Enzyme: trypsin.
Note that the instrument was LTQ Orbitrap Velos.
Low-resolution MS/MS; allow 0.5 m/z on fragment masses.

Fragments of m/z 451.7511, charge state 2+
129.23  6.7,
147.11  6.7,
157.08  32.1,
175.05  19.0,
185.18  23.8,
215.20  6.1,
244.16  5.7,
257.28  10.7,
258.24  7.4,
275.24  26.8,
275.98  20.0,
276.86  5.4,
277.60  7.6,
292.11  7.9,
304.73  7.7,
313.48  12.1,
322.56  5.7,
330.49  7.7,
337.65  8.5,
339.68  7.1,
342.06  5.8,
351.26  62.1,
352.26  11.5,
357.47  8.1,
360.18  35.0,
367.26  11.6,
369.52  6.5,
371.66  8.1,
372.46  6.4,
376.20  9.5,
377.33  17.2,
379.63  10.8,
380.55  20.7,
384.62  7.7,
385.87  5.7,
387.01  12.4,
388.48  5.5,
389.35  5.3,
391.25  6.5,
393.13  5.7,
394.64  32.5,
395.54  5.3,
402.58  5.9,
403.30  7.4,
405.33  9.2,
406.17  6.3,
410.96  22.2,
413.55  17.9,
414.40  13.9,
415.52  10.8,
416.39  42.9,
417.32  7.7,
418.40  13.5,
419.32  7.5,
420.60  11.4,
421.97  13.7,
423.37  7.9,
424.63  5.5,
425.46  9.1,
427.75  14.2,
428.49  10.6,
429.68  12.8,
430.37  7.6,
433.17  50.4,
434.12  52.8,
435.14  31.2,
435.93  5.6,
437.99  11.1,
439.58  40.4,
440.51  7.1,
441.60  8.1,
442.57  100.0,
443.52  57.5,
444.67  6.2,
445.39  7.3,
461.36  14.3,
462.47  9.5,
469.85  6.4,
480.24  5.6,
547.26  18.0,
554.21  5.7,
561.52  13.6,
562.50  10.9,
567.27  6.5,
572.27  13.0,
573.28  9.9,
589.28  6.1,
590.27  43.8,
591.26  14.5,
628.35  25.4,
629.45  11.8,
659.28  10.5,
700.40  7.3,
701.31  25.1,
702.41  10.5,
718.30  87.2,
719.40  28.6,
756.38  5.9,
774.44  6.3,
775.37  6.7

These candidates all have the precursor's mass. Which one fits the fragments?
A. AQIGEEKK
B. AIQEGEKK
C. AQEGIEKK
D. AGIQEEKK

B: AIQEGEKK. Matched ions (b and y): 8 for A, 12 for B, 7 for C and 7 for D.

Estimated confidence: 0.98
Annotated peaks: 442.57 -> precursor-H2O++, 718.30 -> y6, 590.27 -> y5, 416.39 -> y7++, 360.18 -> y6++, 157.08 -> a2, 719.40 -> y6 isotope, 275.24 -> y2, 628.35 -> b6, 185.18 -> b2, 591.26 -> y5 isotope, 461.36 -> y4, 629.45 -> b6 isotope, 257.28 -> y2-H2O, 700.40 -> y6-H2O, 147.11 -> y1, 756.38 -> b7